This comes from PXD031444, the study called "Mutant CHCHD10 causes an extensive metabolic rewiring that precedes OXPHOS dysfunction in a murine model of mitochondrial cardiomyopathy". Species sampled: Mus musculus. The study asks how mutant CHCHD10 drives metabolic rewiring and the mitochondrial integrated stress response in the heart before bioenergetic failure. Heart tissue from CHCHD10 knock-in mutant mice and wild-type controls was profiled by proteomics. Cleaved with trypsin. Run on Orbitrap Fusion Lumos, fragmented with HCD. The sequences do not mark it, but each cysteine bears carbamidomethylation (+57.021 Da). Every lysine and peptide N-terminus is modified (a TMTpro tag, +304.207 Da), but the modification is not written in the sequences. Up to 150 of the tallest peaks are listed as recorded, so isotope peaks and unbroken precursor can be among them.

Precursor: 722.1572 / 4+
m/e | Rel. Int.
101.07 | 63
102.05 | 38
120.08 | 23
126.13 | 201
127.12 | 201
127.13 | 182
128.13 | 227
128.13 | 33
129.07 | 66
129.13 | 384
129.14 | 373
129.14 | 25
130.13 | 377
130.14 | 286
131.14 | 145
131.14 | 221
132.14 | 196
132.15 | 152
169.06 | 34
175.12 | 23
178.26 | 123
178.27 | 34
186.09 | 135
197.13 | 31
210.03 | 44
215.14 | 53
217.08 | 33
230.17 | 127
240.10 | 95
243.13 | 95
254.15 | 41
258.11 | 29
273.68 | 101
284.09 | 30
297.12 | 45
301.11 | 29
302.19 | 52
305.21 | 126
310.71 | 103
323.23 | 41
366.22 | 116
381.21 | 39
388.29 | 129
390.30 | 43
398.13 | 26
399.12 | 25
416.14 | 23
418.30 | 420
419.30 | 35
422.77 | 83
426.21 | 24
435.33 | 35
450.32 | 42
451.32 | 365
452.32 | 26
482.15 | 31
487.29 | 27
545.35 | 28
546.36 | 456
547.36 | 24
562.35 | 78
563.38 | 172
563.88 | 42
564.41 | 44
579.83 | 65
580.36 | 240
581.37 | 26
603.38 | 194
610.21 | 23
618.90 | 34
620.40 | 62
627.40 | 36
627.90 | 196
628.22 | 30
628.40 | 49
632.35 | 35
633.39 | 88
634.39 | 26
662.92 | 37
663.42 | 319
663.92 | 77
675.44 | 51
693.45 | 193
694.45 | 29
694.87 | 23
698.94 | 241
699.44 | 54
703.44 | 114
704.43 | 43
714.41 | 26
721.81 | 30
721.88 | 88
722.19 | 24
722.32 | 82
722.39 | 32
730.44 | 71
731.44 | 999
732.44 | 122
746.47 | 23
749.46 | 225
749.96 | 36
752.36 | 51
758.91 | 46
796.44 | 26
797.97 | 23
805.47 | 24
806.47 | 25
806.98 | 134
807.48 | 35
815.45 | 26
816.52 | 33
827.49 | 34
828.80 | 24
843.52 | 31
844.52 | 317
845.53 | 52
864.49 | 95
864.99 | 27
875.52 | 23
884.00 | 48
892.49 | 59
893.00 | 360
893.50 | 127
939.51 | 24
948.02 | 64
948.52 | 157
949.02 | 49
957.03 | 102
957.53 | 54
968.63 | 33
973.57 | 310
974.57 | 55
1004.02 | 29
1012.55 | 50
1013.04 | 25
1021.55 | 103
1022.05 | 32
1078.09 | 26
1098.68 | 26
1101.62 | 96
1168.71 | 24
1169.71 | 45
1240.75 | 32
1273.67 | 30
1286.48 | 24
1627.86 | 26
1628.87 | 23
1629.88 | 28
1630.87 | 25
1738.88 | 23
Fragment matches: y1 +K 451.32, y2 +E 580.36, y3 +L 693.45, y4^2+ +K 563.38, y5^2+ +E 627.90, y6^2+ +A 663.42, y7^2+ +A 698.94, y8^2+ +T 749.46, y9^2+ +D 806.98, y10^2+ +D 864.49, y11^2+ +G 893.00, y12^2+ +Q 957.03, y13^2+ +E 1021.55, y14^2+ +L 1078.09, b1 +L 418.30, b2 +Q 546.36, b3 +G 603.38, b4 +Q 731.44, b5 +L 844.52, b6 +E 973.57, b7 +Q 1101.62, b9 +GD 1273.67, y2-H2O 562.35, y3-H2O 675.44, y5-H2O^2+ 618.90, y9-H2O^2+ 797.97, y11-H2O^2+ 884.00, y12-H2O^2+ 948.02, y12-NH3^2+ 948.52, y13-H2O^2+ 1012.55, b4-NH3 714.41, b5-NH3 827.49, a1 390.30, a4 703.44, a5 816.52, int(QG) 186.09, int(LE-CO) 215.14, int(DT) 217.08, int(EQ-H2O) 240.10, int(LE) 243.13, int(EQ) 258.11, int(QGD) 301.11, int(QGDD) 416.14, int(AEK) 633.39, int(AEKL) 746.47, Imm-Q 101.07, Imm-E 102.05, tag ion 305.21, reporter ion 126.13, reporter ion 127.12, reporter ion 127.13, reporter ion 128.13, reporter ion 128.13, reporter ion 129.13, reporter ion 129.14, reporter ion 129.14, reporter ion 130.13, reporter ion 130.14, reporter ion 131.14, reporter ion 131.14, reporter ion 132.14, reporter ion 132.15, b1 13C 419.30, y1 13C 452.32, b2 13C 547.36, y4^2+ 13C 563.88, y2 13C 581.37, y5^2+ 13C 628.40, int(AEK) 13C 634.39, y6^2+ 13C 663.92, y3 13C 694.45, y7^2+ 13C 699.44, b4 13C 732.44, y8^2+ 13C 749.96, y9^2+ 13C 807.48, b5 13C 845.53, y10^2+ 13C 864.99, y11^2+ 13C 893.50, y12-NH3^2+ 13C 949.02, y12^2+ 13C 957.53, b6 13C 974.57, y13-H2O^2+ 13C 1013.04, y13^2+ 13C 1022.05
Ranked matches:
* LQGQLEQGDDTAAEKLEK, high
PTMs: only the fixed ones | Formula: C106[13C]21H212N26[15N]6O42 | Theoretical neutral mass: 2884.5964 Da | Error: +1.2 ppm | Intensity explained: 79% | Source protein: ATP-binding cassette sub-family F member 1 (Abcf1, Q6P542) | Location: 389-406 | Organism: Mus musculus | Measured neutral mass: 2884.600 Da | Residues the ladder does not order: none